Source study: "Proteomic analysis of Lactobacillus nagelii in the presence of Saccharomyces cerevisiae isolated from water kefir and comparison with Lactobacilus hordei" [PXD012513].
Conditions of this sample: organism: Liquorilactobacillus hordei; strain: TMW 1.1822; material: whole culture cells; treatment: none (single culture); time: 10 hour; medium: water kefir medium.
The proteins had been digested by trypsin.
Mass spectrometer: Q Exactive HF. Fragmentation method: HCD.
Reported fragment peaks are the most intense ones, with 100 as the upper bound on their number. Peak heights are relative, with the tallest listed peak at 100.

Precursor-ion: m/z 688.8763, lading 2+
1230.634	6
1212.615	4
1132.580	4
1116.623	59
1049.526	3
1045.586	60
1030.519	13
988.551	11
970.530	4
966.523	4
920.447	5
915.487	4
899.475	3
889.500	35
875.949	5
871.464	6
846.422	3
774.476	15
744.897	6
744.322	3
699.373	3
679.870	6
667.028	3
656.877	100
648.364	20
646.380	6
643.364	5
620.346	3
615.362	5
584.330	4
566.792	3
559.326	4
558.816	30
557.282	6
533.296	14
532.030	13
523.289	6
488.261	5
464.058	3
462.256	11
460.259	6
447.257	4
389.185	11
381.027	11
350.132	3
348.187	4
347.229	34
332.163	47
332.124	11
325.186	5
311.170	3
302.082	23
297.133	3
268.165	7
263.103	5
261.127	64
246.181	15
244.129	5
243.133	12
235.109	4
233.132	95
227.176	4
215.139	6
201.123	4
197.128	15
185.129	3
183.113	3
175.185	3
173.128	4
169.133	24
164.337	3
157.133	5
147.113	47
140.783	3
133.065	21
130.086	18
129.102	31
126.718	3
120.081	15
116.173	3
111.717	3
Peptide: M[Oxidation]LAGVDKLADTVK (99%)
Modified residues: oxidation on M1
Chemical formula: C59H105N15O20S
Calculated mass: 1375.7381 Da
Error: -0.0 ppm
Share of listed intensity explained: 75%
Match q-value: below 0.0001
From protein: Chaperonin GroEL (groEL, A0A3Q8CLF6)
Observed mass: 1375.738 Da
Residues the ladder does not order: none
Fragment ions: 656.88 -> precursor-CH4SO++, 233.13 -> a2+, 261.13 -> b2+, 1045.59 -> y10+, 1116.62 -> y11+, 332.16 -> b3+, 147.11 -> y1+, 889.50 -> y8+, 347.23 -> y3+, 129.10 -> y1-H2O+, 558.82 -> y11++, 130.09 -> y1-NH3+, 197.13 -> b2-CH4SO+, 246.18 -> y2+, 774.48 -> y7+, 533.30 -> y5+, 1030.52 -> b10+, 462.26 -> y4+, 389.19 -> b4+, 988.55 -> y9+, 268.17 -> b3-CH4SO+, 646.38 -> y6+, 557.28 -> b11-H2O++, 460.26 -> a5+, 679.87 -> precursor-H2O++, 1230.63 -> b12+, 523.29 -> y10++, 615.36 -> y12++, 488.26 -> b5+, 157.13 -> int(LA-CO), 244.13 -> int(DK), 325.19 -> b4-CH4SO+, 173.13 -> int(TV-CO), 1212.62 -> b12-H2O+, 915.49 -> b9+, 966.52 -> b10-CH4SO+, 201.12 -> int(TV), 185.13 -> int(LA), 183.11 -> int(TV-H2O)